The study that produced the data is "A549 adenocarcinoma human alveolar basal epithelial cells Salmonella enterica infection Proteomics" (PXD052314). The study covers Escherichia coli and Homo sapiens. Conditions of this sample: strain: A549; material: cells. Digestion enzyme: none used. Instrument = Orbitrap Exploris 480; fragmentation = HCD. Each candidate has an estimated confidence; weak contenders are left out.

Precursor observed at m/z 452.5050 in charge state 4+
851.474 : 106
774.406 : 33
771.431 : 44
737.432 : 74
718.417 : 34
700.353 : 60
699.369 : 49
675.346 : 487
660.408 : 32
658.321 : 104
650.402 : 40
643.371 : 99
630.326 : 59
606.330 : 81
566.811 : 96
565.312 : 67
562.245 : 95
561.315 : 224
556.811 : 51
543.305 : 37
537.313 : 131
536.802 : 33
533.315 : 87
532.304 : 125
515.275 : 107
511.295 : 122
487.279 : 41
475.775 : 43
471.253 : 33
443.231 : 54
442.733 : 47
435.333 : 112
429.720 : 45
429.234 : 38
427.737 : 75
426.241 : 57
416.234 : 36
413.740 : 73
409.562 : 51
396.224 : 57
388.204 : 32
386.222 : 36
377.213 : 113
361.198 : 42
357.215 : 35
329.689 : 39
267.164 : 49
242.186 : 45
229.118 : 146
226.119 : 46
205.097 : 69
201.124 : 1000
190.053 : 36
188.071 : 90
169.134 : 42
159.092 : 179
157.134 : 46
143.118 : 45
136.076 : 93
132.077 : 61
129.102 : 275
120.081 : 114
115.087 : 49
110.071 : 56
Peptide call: GFRLSPQAVNSIAKRY 99%
Chemical formula: C81H131N25O22
Precursor error: +0.5 ppm
Share of listed intensity explained: 24%
Protein's organism: Homo sapiens
Order taken from the database: G1-F2, L4-S5, A13-Y16
Peak labels:
851.474 : 106 (y7)
774.406 : 33 (none)
771.431 : 44 (none)
737.432 : 74 (y6)
718.417 : 34 (none)
700.353 : 60 (none)
699.369 : 49 (none)
675.346 : 487 (none)
660.408 : 32 (none)
658.321 : 104 (none)
650.402 : 40 (y5)
643.371 : 99 (none)
630.326 : 59 (none)
606.330 : 81 (none)
566.811 : 96 (y10-NH3++)
565.312 : 67 (none)
562.245 : 95 (none)
561.315 : 224 (b5)
556.811 : 51 (none)
543.305 : 37 (b5-H2O)
537.313 : 131 (y4)
536.802 : 33 (none)
533.315 : 87 (none)
532.304 : 125 (none)
515.275 : 107 (none)
511.295 : 122 (y9++)
487.279 : 41 (none)
475.775 : 43 (y8++)
471.253 : 33 (none)
443.231 : 54 (none)
442.733 : 47 (none)
435.333 : 112 (none)
429.720 : 45 (none)
429.234 : 38 (b8++)
427.737 : 75 (none)
426.241 : 57 (y7++)
416.234 : 36 (y11+++)
413.740 : 73 (none)
409.562 : 51 (none)
396.224 : 57 (int PQAV)
388.204 : 32 (none)
386.222 : 36 (none)
377.213 : 113 (none)
361.198 : 42 (b3)
357.215 : 35 (none)
329.689 : 39 (b6++)
267.164 : 49 (none)
242.186 : 45 (none)
229.118 : 146 (none)
226.119 : 46 (none)
205.097 : 69 (b2)
201.124 : 1000 (none)
190.053 : 36 (none)
188.071 : 90 (none)
169.134 : 42 (none)
159.092 : 179 (none)
157.134 : 46 (none)
143.118 : 45 (none)
136.076 : 93 (imm Y)
132.077 : 61 (none)
129.102 : 275 (none)
120.081 : 114 (imm F)
115.087 : 49 (none)
110.071 : 56 (none)